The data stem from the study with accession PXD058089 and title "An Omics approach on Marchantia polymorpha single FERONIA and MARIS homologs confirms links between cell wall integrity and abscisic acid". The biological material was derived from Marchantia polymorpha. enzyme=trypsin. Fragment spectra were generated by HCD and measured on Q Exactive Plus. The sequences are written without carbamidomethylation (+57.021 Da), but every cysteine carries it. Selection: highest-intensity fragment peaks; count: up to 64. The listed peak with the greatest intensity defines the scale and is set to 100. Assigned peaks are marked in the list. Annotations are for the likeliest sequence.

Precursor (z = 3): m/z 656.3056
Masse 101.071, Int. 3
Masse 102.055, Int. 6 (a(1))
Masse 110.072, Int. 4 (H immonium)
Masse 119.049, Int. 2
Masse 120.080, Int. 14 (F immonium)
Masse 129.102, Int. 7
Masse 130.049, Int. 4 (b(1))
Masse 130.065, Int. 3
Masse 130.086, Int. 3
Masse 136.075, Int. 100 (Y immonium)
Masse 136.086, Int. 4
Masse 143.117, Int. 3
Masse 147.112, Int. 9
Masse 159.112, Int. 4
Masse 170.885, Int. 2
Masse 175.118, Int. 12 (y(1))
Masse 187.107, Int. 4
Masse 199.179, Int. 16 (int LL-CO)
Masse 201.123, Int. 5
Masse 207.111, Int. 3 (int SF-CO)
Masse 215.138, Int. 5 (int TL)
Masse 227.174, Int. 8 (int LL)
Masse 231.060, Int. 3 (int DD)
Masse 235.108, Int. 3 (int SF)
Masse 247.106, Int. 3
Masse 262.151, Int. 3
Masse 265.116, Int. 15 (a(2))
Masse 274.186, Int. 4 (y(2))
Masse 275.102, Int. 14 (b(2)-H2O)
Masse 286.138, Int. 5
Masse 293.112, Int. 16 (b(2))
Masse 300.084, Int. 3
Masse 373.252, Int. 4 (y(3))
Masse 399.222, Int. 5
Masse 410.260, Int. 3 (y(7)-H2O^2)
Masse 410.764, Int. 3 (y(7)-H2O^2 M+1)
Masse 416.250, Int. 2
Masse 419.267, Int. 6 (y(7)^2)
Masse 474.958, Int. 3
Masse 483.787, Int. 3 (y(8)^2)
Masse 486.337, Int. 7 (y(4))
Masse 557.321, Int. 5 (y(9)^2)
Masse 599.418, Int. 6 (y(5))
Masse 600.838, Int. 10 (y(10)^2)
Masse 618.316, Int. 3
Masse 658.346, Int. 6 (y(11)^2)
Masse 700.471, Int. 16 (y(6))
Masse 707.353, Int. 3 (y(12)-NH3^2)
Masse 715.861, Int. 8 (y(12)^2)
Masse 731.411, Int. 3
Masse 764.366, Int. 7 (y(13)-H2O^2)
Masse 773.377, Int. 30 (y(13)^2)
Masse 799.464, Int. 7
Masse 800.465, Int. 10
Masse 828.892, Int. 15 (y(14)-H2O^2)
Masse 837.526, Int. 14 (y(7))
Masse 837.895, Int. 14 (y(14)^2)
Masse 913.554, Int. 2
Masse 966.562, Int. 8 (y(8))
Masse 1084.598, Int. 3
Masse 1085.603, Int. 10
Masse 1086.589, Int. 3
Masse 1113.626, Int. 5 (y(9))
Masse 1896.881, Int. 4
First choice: [Acetyl]-SYEDDDSFEHTLLVVR
Est. probability: 99%
Next best: -
PTMs: acetylation on the N-terminus
Chemical formula: C86H127N21O32
Matched intensity: 77%
Bond coverage: 15 of 15
Protein match: NECAP PHear domain-containing protein (AXG93_4225s1270, A0A176WTF1)
Observed mass: 1965.895 Da